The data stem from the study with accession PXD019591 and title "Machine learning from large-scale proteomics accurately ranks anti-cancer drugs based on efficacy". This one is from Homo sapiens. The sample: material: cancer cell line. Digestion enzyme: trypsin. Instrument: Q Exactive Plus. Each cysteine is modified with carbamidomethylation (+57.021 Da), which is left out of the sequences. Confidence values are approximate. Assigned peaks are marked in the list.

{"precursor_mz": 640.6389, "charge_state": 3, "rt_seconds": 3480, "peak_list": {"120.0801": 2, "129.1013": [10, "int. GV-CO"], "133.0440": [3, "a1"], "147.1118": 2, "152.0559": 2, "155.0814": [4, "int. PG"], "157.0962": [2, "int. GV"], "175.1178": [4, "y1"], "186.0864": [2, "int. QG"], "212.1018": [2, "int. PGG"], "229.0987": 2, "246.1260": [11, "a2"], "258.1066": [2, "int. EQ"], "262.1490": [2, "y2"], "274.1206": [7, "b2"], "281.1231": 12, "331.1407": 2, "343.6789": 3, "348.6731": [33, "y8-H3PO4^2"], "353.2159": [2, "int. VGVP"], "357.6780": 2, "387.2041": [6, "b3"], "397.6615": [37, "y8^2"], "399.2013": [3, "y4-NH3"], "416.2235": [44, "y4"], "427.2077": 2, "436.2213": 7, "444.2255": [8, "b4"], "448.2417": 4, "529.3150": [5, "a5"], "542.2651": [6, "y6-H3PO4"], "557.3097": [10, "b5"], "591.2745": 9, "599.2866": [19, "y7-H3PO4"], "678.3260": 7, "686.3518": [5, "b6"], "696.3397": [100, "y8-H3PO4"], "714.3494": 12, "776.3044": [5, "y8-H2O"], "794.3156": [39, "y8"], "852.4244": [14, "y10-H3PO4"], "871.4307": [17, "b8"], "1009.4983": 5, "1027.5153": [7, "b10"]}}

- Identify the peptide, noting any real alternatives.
  CLLGIEQGVGVPGGS(ph)PGSR, 99%

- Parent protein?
  Protein unc-13 homolog D (UNC13D, Q70J99), residues 136 to 154.